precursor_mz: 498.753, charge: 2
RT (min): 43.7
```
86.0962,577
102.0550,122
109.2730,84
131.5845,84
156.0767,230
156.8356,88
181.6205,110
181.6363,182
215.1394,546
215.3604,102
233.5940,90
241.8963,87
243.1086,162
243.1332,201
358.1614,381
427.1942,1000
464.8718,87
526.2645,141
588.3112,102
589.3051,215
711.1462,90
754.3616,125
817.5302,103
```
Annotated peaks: 156.0767 (y1 +H); 243.1086 (y2 +S); 427.1942 (y4 +PS); 526.2645 (y5 +V); 243.1332 (b2 +LE); 358.1614 (b3 +D); 215.1394 (a2); 86.0962 (Imm-L/I); 102.0550 (Imm-E)
Top hit: LEDIVPSSH (99%)
Modified residues: none; Monoisotopic mass: 995.4924 Da; Cleavages seen: 6 of 8; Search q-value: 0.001; Observed mass: 995.491 Da; Cleavage: one end was not made by the enzyme; Residues the ladder does not order: L1-E2, P6-S7

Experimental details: Species of origin: Arabidopsis thaliana. Sample conditions: genotype: DCS1 overexpression (YFP tag); treatment: immunoprecipitation bait DCS1 (YFP tag). Digested with trypsin. Run on Orbitrap Fusion, fragmented with HCD.